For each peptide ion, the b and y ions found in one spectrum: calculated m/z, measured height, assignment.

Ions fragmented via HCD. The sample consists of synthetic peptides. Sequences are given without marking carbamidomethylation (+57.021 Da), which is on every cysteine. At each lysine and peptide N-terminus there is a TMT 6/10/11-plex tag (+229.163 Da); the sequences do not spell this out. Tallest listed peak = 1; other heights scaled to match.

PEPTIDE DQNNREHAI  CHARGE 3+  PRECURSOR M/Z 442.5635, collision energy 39
132.102 0.33 [y1]
203.139 0.15 [y2]
345.197 0.46 [b1]
429.225 0.70 [b5++]
473.256 0.15 [b2]
493.746 1.00 [b6++]
562.276 0.63 [b7++]
587.299 0.12 [b3]
597.794 0.05 [b8++]
701.342 0.09 [b4]
986.485 0.03 [b6]

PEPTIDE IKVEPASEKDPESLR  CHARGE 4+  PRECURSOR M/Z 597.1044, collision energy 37
175.119 0.16 [y1]
343.254 0.04 [b1]
350.760 0.08 [b2++]
375.235 0.10 [y3]
400.294 0.06 [b3++]
464.815 0.43 [b4++]
513.342 0.02 [b5++]
537.311 0.04 [y7++]
548.860 0.04 [b6++]
557.353 0.04 [b9+++]
592.376 0.02 [b7++]
595.696 1.00 [b10+++]
601.330 0.92 [y5]
645.349 0.02 [y9++]
656.897 0.04 [b8++]
671.061 0.10 [b12+++]
681.721 0.04 [y14+++]
700.071 0.06 [b13+++]
729.393 0.20 [y11++]
737.766 0.08 [b14+++]
793.915 0.02 [y12++]
928.623 0.02 [b4]

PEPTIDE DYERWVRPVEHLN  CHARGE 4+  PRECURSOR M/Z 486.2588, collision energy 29
133.061 0.18 [y1]
246.145 0.05 [y2]
345.197 0.08 [b1]
397.206 0.03 [b4++]
412.223 0.02 [b7+++]
508.260 0.02 [b2]
520.610 0.32 [b10+++]
533.279 0.02 [y12+++]
566.297 1.00 [b11+++]
603.991 0.18 [b12+++]
617.830 0.01 [b7++]
637.303 0.02 [b3]
780.412 0.05 [b10++]
848.941 0.05 [b11++]

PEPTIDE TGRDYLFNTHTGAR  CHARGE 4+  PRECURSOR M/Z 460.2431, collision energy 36
175.119 0.25 [y1]
246.156 0.03 [y2]
271.146 0.14 [y5++]
272.674 0.05 [b3++]
303.178 0.34 [y3]
321.670 0.04 [y6++]
330.187 0.32 [b4++]
378.691 0.02 [y7++]
404.225 1.00 [y4]
411.719 0.19 [b5++]
452.225 0.04 [y8++]
468.261 0.40 [b6++]
478.916 0.02 [b10+++]
508.767 0.01 [y9++]
512.598 0.01 [b11+++]
531.605 0.01 [b12+++]
541.284 0.28 [y5]
541.795 0.40 [b7++]
555.284 0.03 [b13+++]
590.299 0.04 [y10++]
598.817 0.71 [b8++]
642.332 0.24 [y6]
649.341 0.15 [b9++]
659.367 0.02 [b4]
756.375 0.05 [y7]
822.431 0.02 [b5]
903.443 0.03 [y8]
935.515 0.05 [b6]
1082.583 0.03 [b7]
1196.626 0.02 [b8]

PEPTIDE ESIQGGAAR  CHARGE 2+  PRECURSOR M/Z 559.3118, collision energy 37
175.119 1.00 [y1]
216.122 0.37 [y5++]
246.156 0.06 [y2]
359.213 0.19 [b1]
374.215 0.08 [y4]
431.236 0.11 [y5]
446.245 0.26 [b2]
672.379 0.18 [y7]
687.387 0.37 [b4]
744.409 0.15 [b5]
759.411 0.71 [y8]
801.430 0.55 [b6]
872.468 0.53 [b7]

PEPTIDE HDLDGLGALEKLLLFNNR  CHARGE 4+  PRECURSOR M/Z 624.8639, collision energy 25
241.632 0.03 [b2++]
298.174 0.05 [b3++]
332.182 0.03 [y5++]
355.687 0.14 [b4++]
367.229 0.01 [b1]
384.198 0.38 [b5++]
388.724 0.02 [y6++]
403.205 0.04 [y3]
440.740 0.19 [b6++]
469.251 0.46 [b7++]
482.256 0.05 [b2]
496.975 0.02 [y10+++]
504.769 0.46 [b8++]
536.643 0.60 [b11+++]
539.661 0.01 [y12+++]
550.273 0.26 [y4]
561.311 0.13 [b9++]
574.338 0.15 [b12+++]
595.340 0.03 [b3]
596.363 0.01 [y14+++]
612.033 0.05 [b13+++]
623.895 0.16 [y8++]
625.833 0.11 [b10++]
649.727 0.02 [b14+++]
663.357 0.51 [y5]
688.417 0.39 [y9++]
710.367 0.06 [b4]
744.959 0.39 [y10++]
767.389 0.29 [b5]
776.441 0.20 [y6]
780.477 0.18 [y11++]
804.461 0.05 [b11++]
808.988 1.00 [y12++]
861.004 0.08 [b12++]
865.530 0.04 [y13++]
880.473 0.12 [b6]
889.525 0.11 [y7]
894.041 0.10 [y14++]
917.546 0.05 [b13++]
937.494 0.05 [b7]
951.554 0.11 [y15++]
1008.531 0.09 [b8]

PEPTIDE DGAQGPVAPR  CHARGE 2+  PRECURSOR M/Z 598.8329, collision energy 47
175.119 0.25 [y1]
272.172 0.29 [y2]
343.209 0.11 [y3]
345.197 0.30 [b1]
402.219 0.19 [b2]
442.277 0.01 [y4]
473.256 0.38 [b3]
539.330 0.08 [y5]
596.352 0.14 [y6]
601.314 0.35 [b4]
658.336 1.00 [b5]
724.410 0.04 [y7]
755.389 0.08 [b6]
795.447 0.04 [y8]
852.469 0.43 [y9]
854.457 0.12 [b7]
925.494 0.03 [b8]

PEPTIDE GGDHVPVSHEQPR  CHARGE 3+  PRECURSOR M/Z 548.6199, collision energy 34
175.119 0.13 [y1]
272.172 0.08 [y2]
298.653 0.97 [b4++]
333.670 0.05 [y5++]
348.187 0.30 [b5++]
377.186 0.17 [y6++]
396.714 0.03 [b6++]
400.230 0.07 [y3]
426.720 0.06 [y7++]
446.248 0.03 [b7++]
459.240 0.42 [b3]
475.246 1.00 [y8++]
524.780 0.03 [y9++]
529.273 0.10 [y4]
596.299 0.81 [b4]
666.332 0.13 [y5]
695.367 0.40 [b5]
735.370 0.05 [b12++]
753.364 0.35 [y6]
852.432 0.10 [y7]
949.485 0.78 [y8]

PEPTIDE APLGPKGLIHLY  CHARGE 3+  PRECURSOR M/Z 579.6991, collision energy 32
182.081 0.02 [y1]
295.165 0.05 [y2]
301.207 0.05 [b1]
398.260 0.03 [b2]
432.224 0.08 [y3]
511.344 0.02 [b3]
511.842 0.03 [b6++]
540.352 0.14 [b7++]
545.308 0.01 [y4]
568.366 0.03 [b4]
596.895 0.45 [b8++]
653.437 1.00 [b9++]
718.945 0.03 [y11++]
721.966 0.18 [b10++]

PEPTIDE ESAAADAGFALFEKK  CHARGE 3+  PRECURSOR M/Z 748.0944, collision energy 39
359.213 0.56 [b1]
367.270 0.38 [y2++]
376.276 0.52 [y1]
431.792 0.13 [y3++]
446.245 0.34 [b2]
505.326 0.35 [y4++]
517.282 0.42 [b3]
561.868 0.30 [y5++]
588.319 0.52 [b4]
597.387 0.27 [y6++]
659.356 0.26 [b5]
670.921 0.10 [y7++]
699.431 0.21 [y8++]
733.534 0.28 [y2]
734.950 0.57 [y9++]
774.383 1.00 [b6]
792.464 0.12 [y10++]
827.982 0.15 [y11++]
845.420 0.21 [b7]
862.576 0.26 [y3]
863.501 0.17 [y12++]
899.019 0.09 [y13++]
902.442 0.73 [b8]
934.004 0.12 [b14++]
942.535 0.24 [y14++]
1009.645 0.43 [y4]
1049.510 0.20 [b9]
1120.547 0.21 [b10]
1122.729 0.19 [y5]
1193.766 0.16 [y6]
1233.631 0.07 [b11]
1340.834 0.03 [y7]
1380.700 0.03 [b12]
1397.856 0.09 [y8]
1468.893 0.04 [y9]
1509.742 0.02 [b13]
1583.920 0.03 [y10]

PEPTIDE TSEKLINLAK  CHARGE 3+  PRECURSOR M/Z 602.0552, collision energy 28
331.218 0.09 [b1]
376.276 0.17 [y1]
418.250 0.02 [b2]
447.313 0.29 [y2]
452.779 0.15 [b4++]
509.321 0.48 [b5++]
547.292 0.09 [b3]
560.397 0.16 [y3]
565.863 1.00 [b6++]
622.884 0.51 [b7++]
629.437 0.21 [y7++]
674.440 0.45 [y4]
679.426 0.31 [b8++]
693.958 0.04 [y8++]
714.945 0.15 [b9++]
737.474 0.14 [y9++]
787.524 0.15 [y5]
900.608 0.03 [y6]

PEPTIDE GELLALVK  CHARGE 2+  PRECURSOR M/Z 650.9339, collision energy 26
287.192 0.08 [b1]
376.276 1.00 [y1]
416.234 0.57 [b2]
475.344 0.69 [y2]
529.318 0.55 [b3]
588.428 0.57 [y3]
642.402 0.97 [b4]
659.465 0.85 [y4]
713.440 0.61 [b5]
772.549 0.49 [y5]
826.524 0.72 [b6]
885.633 0.46 [y6]
925.592 0.77 [b7]

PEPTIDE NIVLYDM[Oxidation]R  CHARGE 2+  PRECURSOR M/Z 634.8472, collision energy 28
175.119 0.12 [y1]
322.154 0.45 [y2]
344.213 0.19 [b1]
457.297 0.26 [b2]
556.366 0.34 [b3]
669.450 0.30 [b4]
713.329 0.01 [y5]
812.397 0.02 [y6]
832.513 0.10 [b5]
925.481 0.01 [y7]
947.540 1.00 [b6]